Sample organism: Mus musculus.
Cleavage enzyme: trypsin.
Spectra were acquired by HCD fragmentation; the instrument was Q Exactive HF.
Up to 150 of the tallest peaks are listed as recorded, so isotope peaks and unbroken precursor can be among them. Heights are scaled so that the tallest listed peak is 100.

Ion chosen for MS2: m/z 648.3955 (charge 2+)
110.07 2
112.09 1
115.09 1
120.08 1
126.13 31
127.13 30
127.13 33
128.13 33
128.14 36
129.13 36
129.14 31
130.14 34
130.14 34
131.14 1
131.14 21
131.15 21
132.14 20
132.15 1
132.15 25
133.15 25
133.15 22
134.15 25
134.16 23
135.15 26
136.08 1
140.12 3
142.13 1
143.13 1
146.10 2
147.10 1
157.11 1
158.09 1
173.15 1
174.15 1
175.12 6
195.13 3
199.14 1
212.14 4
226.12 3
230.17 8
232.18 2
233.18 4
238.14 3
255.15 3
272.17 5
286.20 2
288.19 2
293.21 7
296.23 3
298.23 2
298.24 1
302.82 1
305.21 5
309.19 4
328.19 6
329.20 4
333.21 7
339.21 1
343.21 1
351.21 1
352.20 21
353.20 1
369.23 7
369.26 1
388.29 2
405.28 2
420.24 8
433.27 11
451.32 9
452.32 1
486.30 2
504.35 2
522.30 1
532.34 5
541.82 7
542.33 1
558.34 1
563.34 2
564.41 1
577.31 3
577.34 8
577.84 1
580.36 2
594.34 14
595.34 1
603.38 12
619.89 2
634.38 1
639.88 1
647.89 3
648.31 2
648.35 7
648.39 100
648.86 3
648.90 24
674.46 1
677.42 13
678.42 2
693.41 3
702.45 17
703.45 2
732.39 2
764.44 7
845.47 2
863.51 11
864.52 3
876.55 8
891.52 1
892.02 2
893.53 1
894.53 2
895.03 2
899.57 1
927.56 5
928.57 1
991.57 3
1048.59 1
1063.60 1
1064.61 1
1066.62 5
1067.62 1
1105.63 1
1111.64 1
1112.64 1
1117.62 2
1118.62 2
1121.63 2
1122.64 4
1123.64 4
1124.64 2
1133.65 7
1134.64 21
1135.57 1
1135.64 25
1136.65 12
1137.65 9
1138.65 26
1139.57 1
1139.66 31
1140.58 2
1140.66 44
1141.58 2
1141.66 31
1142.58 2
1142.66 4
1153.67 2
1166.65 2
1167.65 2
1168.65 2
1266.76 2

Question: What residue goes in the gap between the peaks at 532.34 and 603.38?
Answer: Gap 71.04: alanine (A), residue mass 71.04.

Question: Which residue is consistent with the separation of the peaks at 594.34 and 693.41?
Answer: A difference of 99.07 is observed; it matches valine (V), residue mass 99.07.

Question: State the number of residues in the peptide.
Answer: 9 residues in total.

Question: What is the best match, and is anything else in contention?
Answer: [TMTpro]-QVAVPQPPR - 0.99

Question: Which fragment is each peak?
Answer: immonium R-NH3 (112.09); reporter ion (126.13); reporter ion (127.13); reporter ion (127.13); reporter ion (128.13); reporter ion (128.14); reporter ion (129.13); reporter ion (129.14); reporter ion (130.14); reporter ion (130.14); reporter ion (131.14); reporter ion (131.14); reporter ion (131.15); reporter ion (132.14); reporter ion (132.15); reporter ion (132.15); reporter ion (133.15); reporter ion (133.15); reporter ion (134.15); reporter ion (134.16); reporter ion (135.15); y1-H2O (157.11); y1-NH3 (158.09); y1 (175.12); y2-NH3 (255.15); y2 (272.17); whole tag (305.21); y3-H2O (351.21); y3-NH3 (352.20); y3-NH3 iso1 (353.20); y3 (369.23); a1 (405.28); b1 (433.27); a2 (504.35); b2 (532.34); y5-NH3 (577.31); y5 (594.34); y5 iso1 (595.34); b3 (603.38); parent-NH3++ (639.88); parent++ (648.39); parent++ iso1 (648.90); a4 (674.46); y6 (693.41); b4 (702.45); b4 iso1 (703.45); y7 (764.44); y8 (863.51); y8 iso1 (864.52); a6 (899.57); b6 (927.56); b6 iso1 (928.57)